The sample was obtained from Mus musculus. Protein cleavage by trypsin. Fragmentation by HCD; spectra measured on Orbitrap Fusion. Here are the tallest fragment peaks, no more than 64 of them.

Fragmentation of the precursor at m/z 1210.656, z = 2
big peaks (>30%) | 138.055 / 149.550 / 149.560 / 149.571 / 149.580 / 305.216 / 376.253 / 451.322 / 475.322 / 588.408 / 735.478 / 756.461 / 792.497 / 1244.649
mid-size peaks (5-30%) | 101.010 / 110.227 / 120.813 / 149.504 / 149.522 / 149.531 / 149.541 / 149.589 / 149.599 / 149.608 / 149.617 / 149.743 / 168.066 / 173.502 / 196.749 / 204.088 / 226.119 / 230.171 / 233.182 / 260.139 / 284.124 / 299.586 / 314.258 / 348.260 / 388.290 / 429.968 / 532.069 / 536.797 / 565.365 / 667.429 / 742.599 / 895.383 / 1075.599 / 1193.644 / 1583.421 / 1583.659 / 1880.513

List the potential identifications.
(tmtpro)-AVIFGPEGTPFEDGTFK(tmtpro) - 99%

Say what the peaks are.
451.32 (y1); 756.46 (y4); 1244.65 (y8); 376.25 (b1); 475.32 (b2); 588.41 (b3); 735.48 (b4); 792.50 (b5); 348.26 (a1); 284.12 (int GPE); 305.22 (intact tag)